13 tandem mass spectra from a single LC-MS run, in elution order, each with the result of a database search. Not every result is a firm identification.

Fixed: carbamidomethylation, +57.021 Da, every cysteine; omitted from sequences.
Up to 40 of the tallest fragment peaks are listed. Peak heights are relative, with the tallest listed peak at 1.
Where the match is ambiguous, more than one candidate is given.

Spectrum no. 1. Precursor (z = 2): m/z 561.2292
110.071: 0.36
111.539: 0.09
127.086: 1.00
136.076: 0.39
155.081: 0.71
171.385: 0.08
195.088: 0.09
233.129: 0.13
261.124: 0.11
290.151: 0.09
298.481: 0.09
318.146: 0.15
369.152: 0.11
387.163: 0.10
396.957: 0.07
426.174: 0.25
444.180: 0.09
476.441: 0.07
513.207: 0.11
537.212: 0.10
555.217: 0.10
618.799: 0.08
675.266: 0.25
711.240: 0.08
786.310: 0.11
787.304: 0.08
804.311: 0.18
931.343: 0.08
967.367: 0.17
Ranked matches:
1) GPYESGSGHSSG: 0.85
Error: +1.5 ppm | Matched intensity: 83% | Source protein: Hornerin (HRNR, Q86YZ3) | Cleavage: one end was not made by the enzyme
Fragment ions: 110.071 imm H; 127.086 a2; 136.076 imm Y; 155.081 b2; 195.088 internal GH; 233.129 internal PY-CO; 261.124 internal PY; 290.151 a3; 318.146 b3; 369.152 y4-H2O; 387.163 y4; 426.174 y5-H2O; 444.180 y5; 513.207 y6-H2O; 675.266 y8; 786.310 y9-H2O; 804.311 y9; 967.367 y10

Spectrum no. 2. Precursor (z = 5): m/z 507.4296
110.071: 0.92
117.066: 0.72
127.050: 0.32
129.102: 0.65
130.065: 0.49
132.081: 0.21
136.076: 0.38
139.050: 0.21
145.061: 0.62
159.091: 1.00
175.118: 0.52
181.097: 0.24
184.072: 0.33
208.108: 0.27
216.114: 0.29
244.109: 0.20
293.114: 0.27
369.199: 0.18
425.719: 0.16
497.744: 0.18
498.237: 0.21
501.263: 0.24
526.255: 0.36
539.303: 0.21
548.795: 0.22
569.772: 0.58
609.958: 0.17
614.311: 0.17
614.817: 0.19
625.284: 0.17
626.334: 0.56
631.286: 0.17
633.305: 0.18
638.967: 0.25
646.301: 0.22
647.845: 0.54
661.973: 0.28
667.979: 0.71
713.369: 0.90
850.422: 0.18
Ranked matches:
1) GSGSGWSSSRGPYESGSGHSSGLGHR: 0.99
Error: -0.4 ppm | Matched intensity: 69% | Source protein: Hornerin (HRNR, Q86YZ3) | Cleavage: one end was not made by the enzyme
Fragment ions: 110.071 imm H; 117.066 a2; 127.050 b2-H2O; 136.076 imm Y; 145.061 b2; 159.091 imm W; 175.118 y1; 184.072 b3-H2O; 216.114 internal GW-CO; 244.109 internal GW; 293.114 internal YE; 369.199 y3; 425.719 y8++; 497.744 y10++; 526.255 y11++; 539.303 y5; 569.772 y12++; 609.958 y18+++; 625.284 y13-H2O++; 626.334 y6; 638.967 y19+++; 667.979 y20+++; 713.369 y7; 850.422 y8

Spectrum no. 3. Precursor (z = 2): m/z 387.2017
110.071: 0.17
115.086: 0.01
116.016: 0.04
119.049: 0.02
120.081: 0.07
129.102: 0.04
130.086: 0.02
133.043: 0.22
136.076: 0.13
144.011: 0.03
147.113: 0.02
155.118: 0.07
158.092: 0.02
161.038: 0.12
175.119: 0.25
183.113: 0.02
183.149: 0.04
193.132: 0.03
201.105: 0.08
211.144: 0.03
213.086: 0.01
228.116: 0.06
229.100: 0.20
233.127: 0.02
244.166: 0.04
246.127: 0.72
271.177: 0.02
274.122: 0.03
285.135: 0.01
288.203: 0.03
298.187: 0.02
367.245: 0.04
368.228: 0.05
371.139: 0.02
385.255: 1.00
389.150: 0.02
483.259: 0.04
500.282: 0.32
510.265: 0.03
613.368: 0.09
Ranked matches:
1) MAADPIR: 0.25
2) CLAGQPK: 0.20
3) MAADIPR: 0.15
Fragment ions for the leading candidate: 158.092 y1-NH3; 175.119 y1; 183.149 internal PI-CO; 211.144 internal PI; 213.086 internal DP; 246.127 a3; 271.177 y2-NH3; 274.122 b3; 288.203 y2; 367.245 y3-H2O; 368.228 y3-NH3; 371.139 b4-H2O; 385.255 y3; 389.150 b4; 483.259 y4-NH3; 500.282 y4

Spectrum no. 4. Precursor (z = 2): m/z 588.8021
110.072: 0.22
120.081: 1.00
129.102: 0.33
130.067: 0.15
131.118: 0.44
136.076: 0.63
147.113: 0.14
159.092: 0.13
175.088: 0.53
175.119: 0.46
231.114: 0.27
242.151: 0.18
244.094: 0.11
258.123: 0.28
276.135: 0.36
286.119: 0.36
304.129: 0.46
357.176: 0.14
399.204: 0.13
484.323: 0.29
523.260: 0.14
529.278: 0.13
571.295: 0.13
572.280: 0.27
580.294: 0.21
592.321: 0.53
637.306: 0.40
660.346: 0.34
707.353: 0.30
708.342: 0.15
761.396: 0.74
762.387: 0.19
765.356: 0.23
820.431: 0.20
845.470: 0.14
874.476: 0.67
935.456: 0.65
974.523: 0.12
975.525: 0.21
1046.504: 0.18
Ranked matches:
1) LQDLDGNVFR: 0.99
Error: -3.3 ppm | Matched intensity: 30% | Source protein: Leucine-rich repeat-containing protein 15 (LRRC15, Q8TF66) | Cleavage: one end was not made by the enzyme
Fragment ions: 120.081 imm F; 175.119 y1; 242.151 b2; 357.176 b3; 523.260 y9-H2O++; 580.294 parent-NH3++; 592.321 y5; 707.353 y6; 820.431 y7; 935.456 y8

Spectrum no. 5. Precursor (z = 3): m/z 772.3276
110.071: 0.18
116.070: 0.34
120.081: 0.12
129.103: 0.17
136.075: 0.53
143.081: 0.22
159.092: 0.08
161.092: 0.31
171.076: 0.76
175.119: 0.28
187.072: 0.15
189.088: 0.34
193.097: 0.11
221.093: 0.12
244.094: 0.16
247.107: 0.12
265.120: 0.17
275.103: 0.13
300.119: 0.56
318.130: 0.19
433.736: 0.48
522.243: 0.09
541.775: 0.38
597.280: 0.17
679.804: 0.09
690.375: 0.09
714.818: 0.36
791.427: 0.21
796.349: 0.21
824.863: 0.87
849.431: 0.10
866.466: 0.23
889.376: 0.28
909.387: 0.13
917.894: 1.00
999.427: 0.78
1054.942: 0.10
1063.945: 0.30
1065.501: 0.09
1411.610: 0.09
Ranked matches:
1) STEYGEGYACDTDLRGW[Oxidation]YR: 0.70
Fragment ions: 136.075 imm Y; 159.092 imm W; 161.092 a2; 171.076 b2-H2O; 175.119 y1; 187.072 internal GE; 189.088 b2; 193.097 internal YG-CO; 221.093 internal YG; 244.094 internal GEG; 300.119 b3-H2O; 318.130 b3; 433.736 y6++; 522.243 y3-H2O; 541.775 y8++; 597.280 y4; 714.818 y11++; 796.349 y12++; 824.863 y13++; 849.431 y6-NH3; 866.466 y6; 889.376 y14++; 909.387 y15-NH3++; 917.894 y15++; 999.427 y16++; 1054.942 y17-H2O++; 1063.945 y17++; 1065.501 y8-NH3; 1411.610 y11-NH3

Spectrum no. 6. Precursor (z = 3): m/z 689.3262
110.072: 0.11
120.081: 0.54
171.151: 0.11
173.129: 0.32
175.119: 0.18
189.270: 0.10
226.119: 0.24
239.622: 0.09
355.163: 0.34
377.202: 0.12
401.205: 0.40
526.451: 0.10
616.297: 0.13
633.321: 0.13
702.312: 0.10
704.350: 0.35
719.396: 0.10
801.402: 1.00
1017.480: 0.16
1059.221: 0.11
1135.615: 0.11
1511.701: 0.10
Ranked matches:
1) SLPQEPYSFSEPAQQAMR: 0.90
Error: -0.3 ppm | Matched intensity: 83% | Source protein: Lysosomal alpha-glucosidase (GAA, P10253) | Cleavage: one end was not made by the enzyme
Fragment ions: 120.081 imm F; 173.129 a2; 175.119 y1; 226.119 internal PQ; 355.163 internal PQE; 377.202 y3; 401.205 y7++; 616.297 y5-NH3; 633.321 y5; 702.312 internal PQEPYS; 704.350 y6; 801.402 y7; 1017.480 y9; 1511.701 y13

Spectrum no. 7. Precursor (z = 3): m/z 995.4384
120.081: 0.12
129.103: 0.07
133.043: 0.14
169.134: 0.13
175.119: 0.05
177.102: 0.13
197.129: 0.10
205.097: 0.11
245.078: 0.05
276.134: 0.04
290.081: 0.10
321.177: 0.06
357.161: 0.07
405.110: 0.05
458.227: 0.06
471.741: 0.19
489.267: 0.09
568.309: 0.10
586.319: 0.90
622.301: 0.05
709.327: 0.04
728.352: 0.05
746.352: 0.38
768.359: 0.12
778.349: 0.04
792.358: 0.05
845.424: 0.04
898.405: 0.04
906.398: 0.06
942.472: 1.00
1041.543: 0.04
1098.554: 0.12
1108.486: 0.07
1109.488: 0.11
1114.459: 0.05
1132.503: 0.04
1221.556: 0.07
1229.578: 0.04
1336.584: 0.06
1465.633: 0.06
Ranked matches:
1) GFAGDGKLCSDIDECEMGVPVCPPASSK with an M+1 precursor: 0.99
Matched intensity: 88% | Source protein: Pro-epidermal growth factor (EGF, P01133)
Fragment ions: 120.081 imm F; 129.103 y1-H2O; 133.043 imm C(cam); 169.134 internal VP-CO; 177.102 a2; 197.129 internal VP; 205.097 b2; 245.078 internal DE; 276.134 b3; 290.081 internal EC; 321.177 y3; 357.161 internal PVC; 405.110 internal DEC; 471.741 y9++; 489.267 y5; 568.309 y6-H2O; 586.319 y6; 622.301 internal PVCPPA; 746.352 y7; 845.424 y8; 942.472 y9; 1041.543 y10; 1098.554 y11; 1108.486 b11; 1109.488 b11 isotope; 1221.556 b12; 1336.584 b13; 1465.633 b14

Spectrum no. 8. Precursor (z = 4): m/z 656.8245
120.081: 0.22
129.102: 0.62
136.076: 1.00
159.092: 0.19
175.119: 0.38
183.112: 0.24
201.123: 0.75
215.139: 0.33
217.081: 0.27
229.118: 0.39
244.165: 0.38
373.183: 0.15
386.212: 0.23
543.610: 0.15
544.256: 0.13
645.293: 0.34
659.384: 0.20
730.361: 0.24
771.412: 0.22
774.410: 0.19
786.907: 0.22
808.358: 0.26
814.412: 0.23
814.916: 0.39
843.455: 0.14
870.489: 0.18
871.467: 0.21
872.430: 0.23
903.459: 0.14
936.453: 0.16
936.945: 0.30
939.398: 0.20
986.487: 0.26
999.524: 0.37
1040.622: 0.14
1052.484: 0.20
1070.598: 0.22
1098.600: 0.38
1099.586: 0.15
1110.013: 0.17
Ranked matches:
1) RTN[Deamidated]GNTYMLLTN[Deamidated]ATLDREQWPK: 0.80
2) RTN[Deamidated]GNTYMLLTNATLDREQ[Deamidated]WPK: 0.05
Too few site-determining ions to place the modification firmly.
Source protein: Protocadherin-12 (PCDH12, Q9NPG4)
Fragment ions for the leading candidate: 129.102 y1-H2O; 136.076 imm Y; 159.092 imm W; 244.165 y2; 373.183 b3; 645.293 b6; 730.361 y12++; 786.907 y13++; 808.358 b7; 843.455 y6; 939.398 b8; 1052.484 b9

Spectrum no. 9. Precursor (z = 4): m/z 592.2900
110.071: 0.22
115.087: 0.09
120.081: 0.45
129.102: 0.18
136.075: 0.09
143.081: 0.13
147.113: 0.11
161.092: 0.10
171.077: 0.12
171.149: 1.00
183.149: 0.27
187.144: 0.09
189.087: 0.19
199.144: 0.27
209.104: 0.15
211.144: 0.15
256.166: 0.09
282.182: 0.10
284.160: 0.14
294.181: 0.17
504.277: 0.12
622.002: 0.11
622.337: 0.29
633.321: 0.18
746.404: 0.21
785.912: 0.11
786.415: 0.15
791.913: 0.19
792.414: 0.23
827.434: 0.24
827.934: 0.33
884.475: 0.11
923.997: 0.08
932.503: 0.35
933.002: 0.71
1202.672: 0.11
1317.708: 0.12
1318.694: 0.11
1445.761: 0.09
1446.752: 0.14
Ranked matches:
1) AALAAFNAQNN[Deamidated]GSNFQLEEISR: 0.35
2) AALAAFN[Deamidated]AQNNGSNFQLEEISR: 0.05
3) AALAAFNAQNNGSN[Deamidated]FQLEEISR: 0.05
4) AALAAFNAQN[Deamidated]NGSNFQLEEISR: 0.05
Fragment ions for the leading candidate: 115.087 a2; 120.081 imm F; 143.081 b2; 256.166 b3; 504.277 y4; 633.321 y5; 746.404 y6

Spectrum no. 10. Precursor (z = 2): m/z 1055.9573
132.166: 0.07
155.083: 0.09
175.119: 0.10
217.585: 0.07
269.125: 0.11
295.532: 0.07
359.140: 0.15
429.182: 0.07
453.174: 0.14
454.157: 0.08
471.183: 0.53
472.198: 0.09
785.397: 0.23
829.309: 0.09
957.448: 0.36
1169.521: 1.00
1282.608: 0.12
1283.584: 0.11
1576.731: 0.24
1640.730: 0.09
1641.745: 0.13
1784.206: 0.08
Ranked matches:
1) PGNSDPNM[Oxidation]IPDGDFNSYVR: 0.85
2) PGNSDP[Oxidation]NMIPDGDFNSYVR: 0.05
Too few site-determining ions to place the modification firmly.
Error: -2.9 ppm | Matched intensity: 86% | Cleavage: one end was not made by the enzyme
Fragment ions for the leading candidate: 155.083 b2; 175.119 y1; 269.125 b3; 359.140 internal PNM[Oxidation]; 453.174 b5-H2O; 454.157 b5-NH3; 471.183 b5; 785.397 y6; 829.309 b8; 957.448 y8; 1169.521 y10; 1282.608 y11; 1576.731 y14-CH4SO; 1640.730 y14; 1641.745 y14 isotope

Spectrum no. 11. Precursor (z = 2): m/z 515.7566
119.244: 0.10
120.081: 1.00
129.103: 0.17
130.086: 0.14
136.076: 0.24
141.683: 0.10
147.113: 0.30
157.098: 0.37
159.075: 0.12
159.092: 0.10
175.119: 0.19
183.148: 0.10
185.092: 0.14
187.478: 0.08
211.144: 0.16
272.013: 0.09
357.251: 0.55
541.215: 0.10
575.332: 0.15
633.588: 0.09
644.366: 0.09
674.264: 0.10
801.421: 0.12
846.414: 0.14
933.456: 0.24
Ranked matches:
1) PSEDEVLNK: 0.75
Fragment ions: 129.103 y1-H2O; 130.086 y1-NH3; 147.113 y1; 157.098 a2; 185.092 b2; 846.414 y7; 933.456 y8

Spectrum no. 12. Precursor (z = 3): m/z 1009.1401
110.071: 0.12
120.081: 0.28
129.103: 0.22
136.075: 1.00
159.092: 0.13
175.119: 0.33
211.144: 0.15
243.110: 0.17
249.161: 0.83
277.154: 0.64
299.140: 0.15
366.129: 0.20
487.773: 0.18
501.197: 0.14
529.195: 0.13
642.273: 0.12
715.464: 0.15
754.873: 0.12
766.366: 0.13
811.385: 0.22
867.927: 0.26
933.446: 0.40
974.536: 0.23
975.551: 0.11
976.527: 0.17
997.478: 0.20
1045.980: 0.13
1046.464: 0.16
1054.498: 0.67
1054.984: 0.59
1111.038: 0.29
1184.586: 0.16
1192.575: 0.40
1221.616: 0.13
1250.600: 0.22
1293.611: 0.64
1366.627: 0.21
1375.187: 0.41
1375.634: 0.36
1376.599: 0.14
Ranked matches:
1) IYYSDYLNQMINSMAEDGSN[Deamidated]RTVIAR: 0.85
Error: +0.9 ppm | Matched intensity: 66% | Source protein: Low-density lipoprotein receptor-related protein 2 (LRP2, P98164)
Fragment ions: 136.075 imm Y; 175.119 y1; 243.110 internal NQ; 249.161 a2; 277.154 b2; 366.129 internal YSD; 487.773 y9++; 529.195 internal YYSD; 642.273 b5; 715.464 y6; 811.385 y15++; 867.927 y16++; 933.446 y17++; 974.536 y9; 997.478 y18++; 1045.980 y19-NH3++; 1054.498 y19++; 1111.038 y20++; 1192.575 y21++; 1293.611 y23++; 1366.627 y24-NH3++

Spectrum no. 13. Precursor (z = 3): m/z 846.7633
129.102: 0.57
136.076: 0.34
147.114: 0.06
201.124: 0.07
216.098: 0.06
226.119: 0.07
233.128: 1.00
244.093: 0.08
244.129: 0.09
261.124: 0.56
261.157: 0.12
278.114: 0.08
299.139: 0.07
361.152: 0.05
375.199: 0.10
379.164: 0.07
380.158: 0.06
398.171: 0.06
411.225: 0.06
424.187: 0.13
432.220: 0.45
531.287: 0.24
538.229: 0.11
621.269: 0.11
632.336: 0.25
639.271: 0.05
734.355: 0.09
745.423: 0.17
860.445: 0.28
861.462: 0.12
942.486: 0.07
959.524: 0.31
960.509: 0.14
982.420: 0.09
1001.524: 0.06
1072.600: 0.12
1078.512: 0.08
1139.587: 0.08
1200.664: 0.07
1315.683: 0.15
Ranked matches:
1) PYYNTIDDLKDQIVDLTVGNNK: 0.99
Error: +1.2 ppm | Matched intensity: 88% | Source protein: Keratin, type I cytoskeletal 9 (KRT9, P35527) | Cleavage: one end was not made by the enzyme
Fragment ions: 129.102 y1-H2O; 136.076 imm Y; 147.114 y1; 201.124 internal TV; 216.098 internal NT; 233.128 a2; 244.093 internal DQ; 244.129 y2-NH3; 261.124 b2; 261.157 y2; 278.114 internal YN; 361.152 internal YNT-H2O; 375.199 y3; 379.164 internal YNT; 424.187 b3; 432.220 y4; 531.287 y5; 538.229 b4; 621.269 b5-H2O; 632.336 y6; 639.271 b5; 734.355 b6-H2O; 745.423 y7; 860.445 y8; 942.486 y9-NH3; 959.524 y9; 982.420 b8; 1072.600 y10; 1200.664 y11; 1315.683 y12

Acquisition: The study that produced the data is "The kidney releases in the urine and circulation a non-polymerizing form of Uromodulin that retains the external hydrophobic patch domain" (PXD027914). The sample was sourced from Homo sapiens. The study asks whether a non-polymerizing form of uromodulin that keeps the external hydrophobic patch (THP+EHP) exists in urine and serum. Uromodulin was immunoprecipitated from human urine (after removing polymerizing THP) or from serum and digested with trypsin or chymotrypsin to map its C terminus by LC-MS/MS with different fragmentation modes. Sample conditions: material: urine; method: Orbitrap Exploris 480, FAIMS 3 compensation voltages, 180 min gradient. Peptides were generated by digestion with trypsin. The data were collected using HCD fragmentation.